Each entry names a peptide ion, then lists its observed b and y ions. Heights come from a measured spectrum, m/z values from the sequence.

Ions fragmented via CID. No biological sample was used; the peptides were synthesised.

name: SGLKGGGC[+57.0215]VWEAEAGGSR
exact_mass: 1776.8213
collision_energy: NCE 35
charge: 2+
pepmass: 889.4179
mz: [258.145, 262.151, 319.172, 376.194, 386.240, 443.261, 447.231, 481.720, 500.283, 531.254, 557.304, 566.266, 576.274, 611.269, 639.780, 647.311, 666.306, 668.291, 696.802, 717.335, 730.335, 760.849, 776.353, 816.403, 817.391, 845.902, 962.433, 1002.483, 1061.501, 1131.525, 1202.562, 1221.532, 1278.553, 1331.605, 1335.575, 1392.596, 1402.642, 1459.663, 1516.685, 1520.691, 1603.717, 1633.775]
y: [1, 1, 1, 6, 2, 6, 18, 1, 4, 1, 4, 1, 11, 1, 1, 30, 1, 1, 1, 6, 1, 62, 25, 14, 21, 6, 46, 12, 17, 14, 6, 11, 15, 12, 26, 100, 6, 2, 1, 2, 2, 1]
label: ["b3", "y2", "y3", "y4", "b4", "b5", "y5", "y9++", "b6", "y10++", "b7", "b11++", "y6", "y11++", "y12++", "y7", "b13++", "y13++", "y14++", "b8", "b15++", "y15++", "y8", "b9", "y16++", "y17++", "y9", "b10", "y10", "b11", "b12", "y11", "y12", "b13", "y13", "y14", "b14", "b15", "b16", "y15", "b17", "y16"]

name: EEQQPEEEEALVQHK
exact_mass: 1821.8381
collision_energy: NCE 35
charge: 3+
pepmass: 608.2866
mz: [259.092, 284.172, 348.214, 387.151, 412.230, 412.735, 477.256, 511.299, 515.210, 541.777, 624.383, 654.825, 695.420, 718.854, 741.305, 782.884, 824.462, 838.874, 847.405, 870.348, 953.505, 999.390, 1082.548, 1199.470, 1211.590, 1308.643, 1312.554]
y: [1, 1, 1, 1, 1, 1, 1, 1, 1, 1, 1, 100, 1, 12, 1, 4, 1, 1, 1, 1, 1, 1, 1, 1, 1, 1, 1]
label: ["b2", "y2", "y6++", "b3", "y3", "y7++", "y8++", "y4", "b4", "y9++", "y5", "y11++", "y6", "y12++", "b6", "y13++", "y7", "b14++", "y14++", "b7", "y8", "b8", "y9", "b10", "y10", "y11", "b11"]

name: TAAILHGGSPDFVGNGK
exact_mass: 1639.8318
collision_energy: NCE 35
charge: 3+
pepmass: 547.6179
mz: [173.092, 188.103, 204.134, 237.637, 244.129, 304.182, 311.171, 318.177, 332.692, 357.213, 361.203, 368.685, 375.199, 404.719, 417.211, 453.246, 460.727, 470.297, 474.267, 489.238, 510.759, 584.293, 586.278, 607.356, 621.336, 633.828, 642.820, 662.338, 664.378, 699.362, 719.360, 721.399, 734.881, 747.870, 770.399, 808.431, 833.415, 905.484, 920.447, 977.469, 1020.511, 1034.490, 1167.579, 1171.549, 1323.669]
y: [9, 1, 1, 1, 5, 1, 2, 1, 1, 4, 1, 1, 14, 3, 44, 1, 3, 1, 9, 1, 5, 5, 3, 1, 8, 12, 16, 1, 2, 22, 1, 2, 100, 1, 8, 18, 6, 1, 1, 1, 2, 2, 1, 1, 1]
label: ["b2", "y4++", "y2", "y5++", "b3", "b6++", "y6++", "y3", "b7++", "b4", "b8++", "y7++", "y4", "b9++", "y8++", "b10++", "y9++", "b5", "y5", "y10++", "b11++", "b12++", "y12++", "b6", "y6", "b13++", "y13++", "b14++", "b7", "y14++", "b15++", "b8", "y15++", "b16++", "y16++", "b9", "y8", "b10", "y9", "y10", "b11", "y11", "b12", "y12", "b14"]

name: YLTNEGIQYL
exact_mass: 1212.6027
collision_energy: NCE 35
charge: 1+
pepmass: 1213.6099
mz: [378.202, 423.224, 492.245, 536.308, 593.329, 621.288, 678.309, 722.372, 791.393, 836.415, 919.452, 937.463, 1050.547, 1082.515]
y: [2, 4, 3, 1, 6, 16, 8, 11, 33, 15, 53, 30, 3, 100]
label: ["b3", "y3", "b4", "y4", "y5", "b5", "b6", "y6", "b7", "y7", "b8", "y8", "y9", "b9"]

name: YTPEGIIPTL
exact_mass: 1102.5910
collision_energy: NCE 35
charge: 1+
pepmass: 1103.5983
mz: [330.202, 362.171, 443.286, 491.214, 548.235, 556.370, 613.392, 661.319, 742.435, 774.403, 839.487, 871.456, 940.535, 972.504]
y: [2, 1, 9, 2, 5, 1, 1, 18, 1, 100, 40, 3, 1, 9]
label: ["y3", "b3", "y4", "b4", "b5", "y5", "y6", "b6", "y7", "b7", "y8", "b8", "y9", "b9"]

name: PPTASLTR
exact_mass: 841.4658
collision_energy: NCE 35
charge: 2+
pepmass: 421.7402
mz: [175.119, 195.113, 274.164, 276.167, 296.160, 324.687, 367.198, 373.214, 389.251, 454.230, 476.283, 547.320, 567.314, 648.367, 668.361, 745.420]
y: [3, 4, 1, 2, 3, 1, 2, 100, 3, 1, 11, 17, 1, 27, 2, 45]
label: ["y1", "b2", "y5++", "y2", "b3", "y6++", "b4", "y7++", "y3", "b5", "y4", "y5", "b6", "y6", "b7", "y7"]

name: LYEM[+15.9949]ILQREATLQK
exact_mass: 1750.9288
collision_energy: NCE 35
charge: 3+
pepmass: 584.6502
mz: [194.631, 245.155, 275.171, 277.155, 280.674, 345.195, 388.255, 406.197, 423.246, 489.303, 532.284, 543.817, 553.233, 560.340, 596.805, 600.359, 632.324, 666.317, 673.877, 682.848, 689.383, 738.398, 739.390, 779.401, 803.419, 819.930, 845.484, 907.459, 973.543, 1063.560, 1086.627, 1192.603, 1199.711, 1263.640, 1346.746, 1364.688, 1477.772]
y: [1, 1, 1, 7, 1, 1, 1, 1, 5, 3, 2, 6, 2, 3, 2, 2, 3, 2, 14, 1, 1, 100, 27, 2, 1, 23, 1, 1, 1, 1, 1, 1, 1, 1, 1, 1, 1]
label: ["y3++", "y4++", "y2", "b2", "y5++", "y6++", "y3", "b3", "y7++", "y4", "b8++", "y9++", "b4", "y5", "b9++", "y10++", "b10++", "b5", "y11++", "b11++", "y6", "y12++", "b12++", "b6", "b13++", "y13++", "y7", "b7", "y8", "b8", "y9", "b9", "y10", "b10", "y11", "b11", "b12"]

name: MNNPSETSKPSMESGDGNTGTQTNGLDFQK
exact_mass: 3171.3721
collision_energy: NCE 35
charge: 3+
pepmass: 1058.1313
mz: [354.190, 360.134, 411.211, 422.240, 457.186, 495.221, 537.267, 544.218, 576.288, 587.264, 604.799, 650.351, 655.323, 673.261, 707.372, 712.344, 717.305, 740.855, 760.821, 774.309, 789.332, 798.368, 821.415, 826.879, 846.846, 861.341, 870.395, 875.356, 922.463, 932.378, 934.917, 982.902, 989.436, 1011.412, 1050.521, 1061.936, 1086.488, 1092.479, 1125.966, 1151.569, 1156.527, 1173.521, 1176.489, 1200.043, 1208.591, 1233.511, 1250.566, 1262.022, 1304.561, 1309.638, 1315.088, 1318.564, 1358.604, 1376.077, 1407.130, 1423.681, 1433.604, 1449.611, 1464.152, 1480.703, 1513.641, 1520.636, 1577.657, 1595.730, 1652.751, 1692.684, 1739.783, 1749.705, 1863.748, 1868.826, 1964.796]
y: [2, 6, 1, 14, 2, 3, 16, 4, 2, 1, 3, 19, 8, 11, 26, 4, 3, 8, 8, 8, 11, 41, 17, 19, 12, 10, 19, 5, 27, 20, 9, 19, 29, 8, 1, 1, 7, 49, 10, 15, 7, 8, 12, 13, 31, 15, 30, 6, 9, 23, 7, 12, 14, 9, 100, 6, 10, 6, 9, 15, 6, 9, 3, 1, 3, 8, 2, 1, 1, 1, 1]
label: ["y6++", "b3", "y7++", "y3", "b4", "b9++", "y4", "b5", "y10++", "b11++", "y11++", "y5", "y12++", "b6", "y6", "y13++", "b13++", "y14++", "b14++", "b7", "b15++", "y15++", "y7", "y16++", "b16++", "b8", "y17++", "b17++", "y8", "b18++", "y18++", "b19++", "b9", "b20++", "y9", "b21++", "b10", "y21++", "b22++", "y10", "y22++", "b11", "b23++", "y23++", "y11", "b24++", "y24++", "b25++", "b12", "y12", "y25++", "b26++", "y26++", "b27++", "y27++", "y13", "b13", "b28++", "y28++", "y14", "b29++", "b14", "b15", "y15", "y16", "b16", "y17", "b17", "b18", "y18", "b19"]

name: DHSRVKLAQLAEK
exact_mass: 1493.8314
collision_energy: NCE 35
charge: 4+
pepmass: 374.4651
mz: [127.050, 138.581, 147.113, 166.080, 174.100, 199.103, 230.642, 248.617, 253.093, 276.155, 279.496, 298.151, 303.175, 330.190, 333.878, 340.125, 345.861, 347.193, 383.556, 386.732, 407.235, 418.741, 450.779, 454.259, 460.277, 460.609, 496.226, 500.314, 518.288, 574.830, 578.364, 588.335, 595.295, 610.349, 621.880, 659.372, 674.870, 690.410, 723.390, 772.456, 836.474, 907.511]
y: [1, 1, 26, 1, 3, 1, 6, 2, 26, 11, 11, 2, 9, 16, 7, 26, 85, 100, 18, 13, 7, 11, 24, 24, 84, 84, 10, 10, 25, 13, 1, 5, 4, 24, 2, 1, 1, 1, 1, 1, 1, 1]
label: ["b2++", "y2++", "y1", "b4+++", "y3++", "b5+++", "y4++", "b4++", "b2", "y2", "b7+++", "b5++", "b8+++", "y6++", "y9+++", "b3", "b9+++", "y3", "b10+++", "y7++", "b11+++", "b7++", "y8++", "b8++", "y4", "y12+++", "b4", "y9++", "b9++", "b10++", "y10++", "y5", "b5", "b11++", "y11++", "y6", "b12++", "y12++", "b6", "y7", "b7", "b8"]